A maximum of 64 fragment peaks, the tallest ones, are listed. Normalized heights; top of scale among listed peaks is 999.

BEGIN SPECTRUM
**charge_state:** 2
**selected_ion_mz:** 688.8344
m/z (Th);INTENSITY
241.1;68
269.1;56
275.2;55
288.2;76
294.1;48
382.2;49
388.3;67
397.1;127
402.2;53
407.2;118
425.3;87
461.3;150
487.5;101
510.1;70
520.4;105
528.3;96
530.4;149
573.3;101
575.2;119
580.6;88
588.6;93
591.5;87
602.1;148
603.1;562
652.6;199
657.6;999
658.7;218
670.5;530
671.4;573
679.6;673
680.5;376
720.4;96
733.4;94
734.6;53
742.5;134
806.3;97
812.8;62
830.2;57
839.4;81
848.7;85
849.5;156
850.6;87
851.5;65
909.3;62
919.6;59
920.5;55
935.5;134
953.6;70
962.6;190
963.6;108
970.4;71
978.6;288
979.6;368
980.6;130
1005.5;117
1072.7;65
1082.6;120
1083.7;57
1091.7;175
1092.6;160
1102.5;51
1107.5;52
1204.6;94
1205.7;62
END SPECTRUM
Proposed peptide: (ac)-ENLEEEAIIM(ox)K
Confidence: 75%
Next best: none
Observed mass: 1375.654 Da
Ions assigned: 269.1 = b2-NH3+, 294.1 = y2+, 382.2 = b3-NH3+, 407.2 = y3+, 425.3 = y7++, 510.1 = b4-H2O+, 520.4 = y4+, 528.3 = b4+, 591.5 = y5+, 657.6 = b5+, 658.7 = b5+ M+1, 679.6 = precursor-H2O++, 720.4 = y6+, 839.4 = b7-H2O+, 849.5 = y7+, 850.6 = y7+ M+1, 953.6 = b8-NH3+, 970.4 = b8+, 978.6 = y8+, 1091.7 = y9+

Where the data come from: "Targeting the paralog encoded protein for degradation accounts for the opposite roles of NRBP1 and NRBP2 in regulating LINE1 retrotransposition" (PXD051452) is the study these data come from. The sample derives from Homo sapiens. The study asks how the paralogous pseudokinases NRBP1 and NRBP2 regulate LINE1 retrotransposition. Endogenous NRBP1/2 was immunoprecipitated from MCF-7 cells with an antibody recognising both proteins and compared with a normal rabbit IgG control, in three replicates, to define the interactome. The sample: strain: MCF-7; material: cells; extract: immunoprecipitate, in-gel trypsin digest. The proteins underwent trypsin digestion. MS2 resolution: low (0.5 m/z tolerance).